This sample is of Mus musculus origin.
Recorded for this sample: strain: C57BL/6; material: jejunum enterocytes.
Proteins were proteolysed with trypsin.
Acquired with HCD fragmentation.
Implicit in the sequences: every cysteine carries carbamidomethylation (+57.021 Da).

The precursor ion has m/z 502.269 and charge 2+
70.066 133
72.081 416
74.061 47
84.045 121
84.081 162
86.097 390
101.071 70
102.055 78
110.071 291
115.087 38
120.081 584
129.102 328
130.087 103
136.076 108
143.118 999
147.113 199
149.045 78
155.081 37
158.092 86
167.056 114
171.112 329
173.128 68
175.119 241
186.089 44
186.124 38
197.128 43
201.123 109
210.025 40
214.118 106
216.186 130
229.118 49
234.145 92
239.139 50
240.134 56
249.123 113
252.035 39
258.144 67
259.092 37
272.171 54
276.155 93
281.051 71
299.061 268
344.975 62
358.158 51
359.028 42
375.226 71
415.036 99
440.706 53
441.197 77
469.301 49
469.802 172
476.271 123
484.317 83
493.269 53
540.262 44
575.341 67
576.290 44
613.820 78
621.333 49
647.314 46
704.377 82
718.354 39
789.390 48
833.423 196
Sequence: AVEEVTVEK (prob. 0.99)
Modified residues: none
Protein match: Tight junction protein 1 (Tjp1, P39447)
Residues: 366-374
Protein's organism: Mus musculus
Measured neutral mass: 1002.523 Da
Labelled peaks: immonium V = 72.08, immonium T = 74.06, immonium E-H2O = 84.05, immonium K-NH3 = 84.08, immonium E = 102.06, y1-H2O = 129.10, y1-NH3 = 130.09, a2 = 143.12, y1 = 147.11, b2 = 171.11, y2-H2O = 258.14, y2 = 276.16, int. VEE = 358.16, y3 = 375.23, y4 = 476.27, y5 = 575.34, y6 = 704.38, y7 = 833.42